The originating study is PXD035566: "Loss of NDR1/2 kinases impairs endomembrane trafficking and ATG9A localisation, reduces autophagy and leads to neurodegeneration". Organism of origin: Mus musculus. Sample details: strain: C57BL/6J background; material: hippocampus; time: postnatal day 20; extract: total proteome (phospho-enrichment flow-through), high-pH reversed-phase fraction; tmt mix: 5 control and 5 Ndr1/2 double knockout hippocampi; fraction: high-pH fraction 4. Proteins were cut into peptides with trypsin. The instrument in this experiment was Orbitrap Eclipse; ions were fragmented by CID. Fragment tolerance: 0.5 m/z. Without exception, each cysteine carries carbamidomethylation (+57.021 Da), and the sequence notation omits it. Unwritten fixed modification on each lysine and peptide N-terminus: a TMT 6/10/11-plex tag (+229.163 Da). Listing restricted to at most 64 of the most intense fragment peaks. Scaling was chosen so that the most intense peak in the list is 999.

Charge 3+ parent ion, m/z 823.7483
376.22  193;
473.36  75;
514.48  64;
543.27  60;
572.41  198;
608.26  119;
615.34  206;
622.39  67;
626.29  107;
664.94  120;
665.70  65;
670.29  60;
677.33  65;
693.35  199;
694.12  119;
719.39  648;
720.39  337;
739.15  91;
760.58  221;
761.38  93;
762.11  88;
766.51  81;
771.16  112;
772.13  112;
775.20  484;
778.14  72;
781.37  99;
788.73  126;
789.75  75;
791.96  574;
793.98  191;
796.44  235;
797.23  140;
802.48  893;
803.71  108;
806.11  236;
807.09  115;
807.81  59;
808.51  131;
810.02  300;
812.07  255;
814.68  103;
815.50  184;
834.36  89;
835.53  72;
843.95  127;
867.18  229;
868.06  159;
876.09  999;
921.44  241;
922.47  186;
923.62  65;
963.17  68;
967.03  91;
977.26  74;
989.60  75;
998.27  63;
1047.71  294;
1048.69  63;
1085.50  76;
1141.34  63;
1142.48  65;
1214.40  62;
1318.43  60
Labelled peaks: [(376.22, "y1"), (622.39, "y3"), (719.39, "y4"), (834.36, "y5"), (921.44, "y6"), (626.29, "b3"), (739.15, "b4"), (572.41, "b8^2+"), (1214.40, "b9"), (664.94, "b10^2+"), (693.35, "b11^2+"), (775.20, "b12^2+"), (876.09, "b14^2+"), (1047.71, "b17^2+"), (608.26, "b3-H2O or b9^2+"), (720.39, "y4 isotope")]
Candidate: CVHLAAM(+15.99)DANGYSDPFVK (99%)
Elemental formula: C103[13C]8H171N25[15N]2O32S2
Calculated mass: 2468.2234 Da
Protein match: Rabphilin-3A (Rph3a, P47708)
Taxon: Mus musculus
Neutral mass: 2468.223 Da
Order not fixed by the main ion series: C1-H3, A5-D8, F16-V17